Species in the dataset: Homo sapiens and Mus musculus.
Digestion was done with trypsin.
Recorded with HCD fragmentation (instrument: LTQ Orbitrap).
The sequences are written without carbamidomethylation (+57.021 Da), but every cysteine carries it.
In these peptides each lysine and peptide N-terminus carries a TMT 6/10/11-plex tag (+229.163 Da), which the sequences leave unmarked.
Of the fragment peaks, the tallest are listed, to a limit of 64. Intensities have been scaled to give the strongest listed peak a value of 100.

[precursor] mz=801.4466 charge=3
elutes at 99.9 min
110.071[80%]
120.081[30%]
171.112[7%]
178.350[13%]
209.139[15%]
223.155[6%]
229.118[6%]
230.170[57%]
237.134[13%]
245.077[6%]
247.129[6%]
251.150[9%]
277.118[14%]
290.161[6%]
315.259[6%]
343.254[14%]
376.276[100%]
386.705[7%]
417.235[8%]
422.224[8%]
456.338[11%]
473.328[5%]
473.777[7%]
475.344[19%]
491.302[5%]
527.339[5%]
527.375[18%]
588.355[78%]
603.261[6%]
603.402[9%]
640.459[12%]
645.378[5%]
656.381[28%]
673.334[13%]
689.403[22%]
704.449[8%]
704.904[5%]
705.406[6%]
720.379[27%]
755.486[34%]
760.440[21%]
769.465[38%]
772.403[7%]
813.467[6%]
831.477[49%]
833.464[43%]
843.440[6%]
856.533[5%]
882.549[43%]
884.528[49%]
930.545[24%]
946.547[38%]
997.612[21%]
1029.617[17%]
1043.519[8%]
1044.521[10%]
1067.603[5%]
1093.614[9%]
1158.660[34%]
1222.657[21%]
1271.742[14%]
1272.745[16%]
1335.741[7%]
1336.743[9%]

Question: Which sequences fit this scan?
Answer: M[+15.9949]LTELLFELHVAATPDK [0.98]

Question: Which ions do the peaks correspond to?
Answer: 376.276 [y1] | 110.071 [immonium H] | 588.355 [y3] | 230.170 [tag ion] | 831.477 [y6] | 882.549 [b6-CH4SO] | 833.464 [b5] | 946.547 [b6] | 769.465 [b5-CH4SO] | 1158.660 [b8-CH4SO] | 120.081 [immonium F] | 656.381 [b4-CH4SO] | 720.379 [b4] | 930.545 [y7] | 689.403 [y4] | 1222.657 [b8] | 760.440 [y5] | 1029.617 [b7-CH4SO] | 1272.745 [b9-CH4SO M+1] | 209.139 [int(HV-CO)] | 277.118 [int(FE)] | 1271.742 [b9-CH4SO] | 237.134 [int(HV)] | 1336.743 [b9 M+1] | 251.150 [int(LH)] | 1093.614 [b7] | 1335.741 [b9] | 171.112 [int(VA)] | 813.467 [y6-H2O] | 223.155 [int(LH-CO)] | 491.302 [y2] | 1067.603 [y8] | 527.339 [b3-CH4SO]

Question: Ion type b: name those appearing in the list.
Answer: b4, b5, b6, b7, b8 and b9.

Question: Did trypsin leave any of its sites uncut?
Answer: The peptide contains none.